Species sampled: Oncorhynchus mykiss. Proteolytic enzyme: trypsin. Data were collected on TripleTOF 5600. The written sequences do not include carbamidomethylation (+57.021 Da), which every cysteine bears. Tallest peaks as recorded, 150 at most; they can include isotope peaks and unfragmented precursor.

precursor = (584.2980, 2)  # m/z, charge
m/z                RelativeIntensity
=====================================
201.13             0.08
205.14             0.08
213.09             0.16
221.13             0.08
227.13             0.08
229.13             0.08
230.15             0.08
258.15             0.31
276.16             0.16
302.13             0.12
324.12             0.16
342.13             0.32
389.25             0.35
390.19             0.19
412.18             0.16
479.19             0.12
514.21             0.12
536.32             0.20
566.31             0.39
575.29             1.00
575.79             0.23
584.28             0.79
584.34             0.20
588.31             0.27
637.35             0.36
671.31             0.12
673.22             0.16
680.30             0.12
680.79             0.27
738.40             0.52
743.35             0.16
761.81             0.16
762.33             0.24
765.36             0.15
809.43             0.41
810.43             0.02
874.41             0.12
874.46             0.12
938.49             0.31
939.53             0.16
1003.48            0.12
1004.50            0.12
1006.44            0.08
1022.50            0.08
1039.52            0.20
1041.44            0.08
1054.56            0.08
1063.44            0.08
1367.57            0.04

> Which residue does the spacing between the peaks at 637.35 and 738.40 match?
The separation is 101.05, consistent with threonine (T) at residue mass 101.05.

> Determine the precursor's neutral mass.
First m/z − 1.00728, then × 2: 1166.581 Da.

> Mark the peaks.
precursor-H2O 2+ 575.29 | y6 738.40 | y7 809.43 | y5 637.35 | b3-NH3 342.13 | y8 938.49 | y2-H2O 258.15 | b7-NH3 762.33 | precursor-H2O 2+ M+1 575.79 | y4 536.32 | y9 1039.52 | y2 276.16 | b2-NH3 213.09 | b4-H2O 412.18 | b5-NH3 514.21 | b8-H2O 874.41 | b9-H2O 1003.48 | y9-NH3 1022.50 | y7 M+1 810.43

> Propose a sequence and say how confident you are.
QTEATTFLEK [99%]

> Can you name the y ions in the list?
y2, y4, y5, y6, y7, y8 and y9.

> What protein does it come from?
Proteasome subunit alpha type (PSA6, C1BH79), residues 172 to 181 (shared; other genes: 1).

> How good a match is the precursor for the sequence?
Taking 584.2982 as the calculated m/z, the error equals -0.4 ppm.